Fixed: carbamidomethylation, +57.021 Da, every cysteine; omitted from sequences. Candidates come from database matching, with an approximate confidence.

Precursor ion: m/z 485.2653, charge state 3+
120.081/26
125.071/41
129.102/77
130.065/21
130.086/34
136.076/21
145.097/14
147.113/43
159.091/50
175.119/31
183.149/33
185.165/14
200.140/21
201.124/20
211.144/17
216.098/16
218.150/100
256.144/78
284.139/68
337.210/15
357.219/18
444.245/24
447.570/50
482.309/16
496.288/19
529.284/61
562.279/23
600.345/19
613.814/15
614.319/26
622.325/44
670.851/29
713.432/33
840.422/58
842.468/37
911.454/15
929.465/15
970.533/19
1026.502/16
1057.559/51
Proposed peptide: IPWSQELRPEAK
Confidence in the match: 99%
Chemical formula: C66H104N18O19
Calculated mass: 1452.7725 Da
Species: Homo sapiens
Order taken from the database: P9-E10
Explained peaks:
mz,ion
129.102,y1-H2O
130.086,y1-NH3
147.113,y1
159.091,immonium W
183.149,a2
200.140,y2-H2O
201.124,y2-NH3
211.144,b2
216.098,int SQ
218.150,y2
256.144,int PW-CO
284.139,int PW
357.219,y6++
444.245,y4
447.570,y11+++
496.288,int ELRP
529.284,y9++
600.345,y5
613.814,y10-NH3++
622.325,y10++
670.851,y11++
713.432,y6
842.468,y7
970.533,y8
1057.559,y9

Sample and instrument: Sample organism: Homo sapiens. Spectra were acquired by HCD fragmentation.